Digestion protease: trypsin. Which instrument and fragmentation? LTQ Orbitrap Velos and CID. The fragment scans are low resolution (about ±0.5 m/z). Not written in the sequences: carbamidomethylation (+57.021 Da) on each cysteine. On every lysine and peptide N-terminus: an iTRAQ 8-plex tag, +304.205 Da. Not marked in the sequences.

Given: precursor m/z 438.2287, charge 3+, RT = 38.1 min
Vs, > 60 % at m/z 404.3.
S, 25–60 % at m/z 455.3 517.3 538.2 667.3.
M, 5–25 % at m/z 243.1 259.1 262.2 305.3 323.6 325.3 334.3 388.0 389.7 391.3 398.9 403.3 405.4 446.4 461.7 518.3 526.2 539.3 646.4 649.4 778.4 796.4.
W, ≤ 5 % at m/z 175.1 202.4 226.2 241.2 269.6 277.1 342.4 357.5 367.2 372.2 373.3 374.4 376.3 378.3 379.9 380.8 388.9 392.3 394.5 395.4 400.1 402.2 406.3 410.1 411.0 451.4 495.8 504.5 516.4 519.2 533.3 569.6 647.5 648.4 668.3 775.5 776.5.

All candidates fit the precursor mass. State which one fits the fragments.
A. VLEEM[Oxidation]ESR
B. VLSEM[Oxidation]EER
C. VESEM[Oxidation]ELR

(A)
Matched b and y ions: 14 for A, 6 for B and 4 for C.

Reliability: confident
Interpreted peaks: 404.3 [b1] | 455.3 [y7(2+)] | 517.3 [b2 or b6-H2O(2+)] | 667.3 [y5] | 538.2 [y4] | 646.4 [b3] | 796.4 [y6] | 391.3 [y3] | 389.7 [y6-H2O(2+)] | 334.3 [y5(2+)] | 262.2 [y2] | 398.9 [y6(2+)] | 405.4 [b1 M+1] | 446.4 [y7-H2O(2+)] | 539.3 [y4 M+1] | 668.3 [y5 M+1] | 376.3 [a1] | 647.5 [b3 M+1] | 175.1 [y1] | 392.3 [y3 M+1] | 775.5 [b4] | 269.6 [y4(2+)]